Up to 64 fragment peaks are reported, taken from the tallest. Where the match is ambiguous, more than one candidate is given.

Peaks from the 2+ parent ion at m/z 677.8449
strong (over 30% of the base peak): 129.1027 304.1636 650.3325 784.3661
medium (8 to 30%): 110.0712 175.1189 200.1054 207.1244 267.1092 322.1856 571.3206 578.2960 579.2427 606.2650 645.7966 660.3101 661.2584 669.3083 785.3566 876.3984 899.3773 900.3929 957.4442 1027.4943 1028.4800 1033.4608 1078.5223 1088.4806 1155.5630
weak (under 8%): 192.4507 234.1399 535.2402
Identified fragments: y1 (175.1189), y2 (322.1856), y6 (784.3661), y7 (899.3773), y8 (1027.4943), y9 (1155.5630), y9++ (578.2960), b2 (200.1054), b5 (571.3206), y5-H2O (669.3083)
Putative peptide: AQKKDPYSDFR
Conf.: 99%
Elemental formula: C60H91N17O19
Cleavages seen: 6 of 10
Protein: Cro/C1-type HTH domain protein (DEACI_0087, A0A8S0Y1G7)
Protein positions: 78-88
Protein's organism: Acididesulfobacillus acetoxydans
Order taken from the database: A1-Q2, P6-D9

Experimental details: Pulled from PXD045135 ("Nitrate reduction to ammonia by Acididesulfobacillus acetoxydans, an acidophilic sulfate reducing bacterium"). The sample analysed here came from Acididesulfobacillus acetoxydans. The sample: strain: DSM 29876; material: cells; medium: anoxic basal medium with glycerol and yeast extract; time: mid-exponential phase; treatment: nitrate as electron acceptor (20 mM nitrate). Proteins were cut into peptides with trypsin. The instrument was Orbitrap Exploris 480, and the fragmentation method was HCD.